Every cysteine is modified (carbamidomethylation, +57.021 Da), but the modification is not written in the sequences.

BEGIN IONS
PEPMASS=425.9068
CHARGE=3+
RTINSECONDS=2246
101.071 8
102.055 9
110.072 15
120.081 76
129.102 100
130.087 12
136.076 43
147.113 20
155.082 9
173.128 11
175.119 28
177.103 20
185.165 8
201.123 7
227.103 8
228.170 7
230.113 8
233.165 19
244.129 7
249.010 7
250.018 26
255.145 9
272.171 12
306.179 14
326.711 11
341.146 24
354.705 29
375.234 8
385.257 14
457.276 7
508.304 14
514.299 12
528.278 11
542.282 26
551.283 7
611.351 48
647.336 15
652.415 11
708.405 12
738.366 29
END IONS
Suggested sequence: KVPDQPPELPR
Assignment confidence: 99%
Modifications: none
Molecular formula: C57H94N16O17
Precursor error: +0.2 ppm
Matched intensity: 30%
Bond coverage: 7 of 10
Protein: Nucleobindin-1 (NUCB1, A0ABI8A8I7)
Order taken from the database: K1-V2, P3-Q5
Annotated peaks: 611.351 is y5, 354.705 is y6^2, 175.119 is y1, 341.146 is int PDQ, 385.257 is y3, 306.179 is y5^2, 272.171 is y2, 514.299 is y4, 708.405 is y6, 102.055 is imm(E), 255.145 is y2-17, 101.071 is imm(Q), 551.283 is b5-17, 228.170 is b2

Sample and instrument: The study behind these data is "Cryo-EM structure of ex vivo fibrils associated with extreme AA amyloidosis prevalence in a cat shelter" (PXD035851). The sample was sourced from Felis catus. Kidney amyloid fibrils extracted by collagenase digestion, Tris-EDTA homogenisation and water extraction; urea/DTT solubilised, alkylated, trypsin digested, C18 cleanup; nanoLC C18 70 min gradient, Q Exactive positive mode, top-10 HCD DDA. Conditions of this sample: strain: domestic short hair; material: kidney; health: AA amyloidosis with renal failure; setting: animal shelter. Cleaved with trypsin. The measurements used Q Exactive as the mass spectrometer and HCD for fragmentation.